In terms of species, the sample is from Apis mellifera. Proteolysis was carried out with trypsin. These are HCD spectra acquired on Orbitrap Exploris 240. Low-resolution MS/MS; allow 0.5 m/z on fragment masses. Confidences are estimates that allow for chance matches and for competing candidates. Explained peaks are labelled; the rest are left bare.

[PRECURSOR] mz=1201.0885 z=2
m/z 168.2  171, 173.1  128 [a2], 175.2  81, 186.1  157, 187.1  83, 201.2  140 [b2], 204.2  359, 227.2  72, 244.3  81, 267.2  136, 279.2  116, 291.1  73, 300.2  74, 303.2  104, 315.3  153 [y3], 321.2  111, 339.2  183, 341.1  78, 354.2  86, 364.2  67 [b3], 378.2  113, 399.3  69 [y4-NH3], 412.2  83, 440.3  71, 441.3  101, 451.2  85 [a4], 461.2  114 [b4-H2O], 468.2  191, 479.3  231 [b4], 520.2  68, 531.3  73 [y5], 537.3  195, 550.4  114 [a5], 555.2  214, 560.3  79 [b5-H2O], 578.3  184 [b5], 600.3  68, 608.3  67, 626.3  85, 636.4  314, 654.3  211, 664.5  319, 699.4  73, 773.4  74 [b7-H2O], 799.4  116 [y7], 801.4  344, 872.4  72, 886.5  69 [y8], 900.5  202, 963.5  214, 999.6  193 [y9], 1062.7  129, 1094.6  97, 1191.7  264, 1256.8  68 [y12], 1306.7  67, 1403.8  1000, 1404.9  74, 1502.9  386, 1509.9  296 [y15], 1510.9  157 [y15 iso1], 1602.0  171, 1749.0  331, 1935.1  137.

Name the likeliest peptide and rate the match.
SLYDVVNTPGVAADLSHMDTPAK (confidence 99%)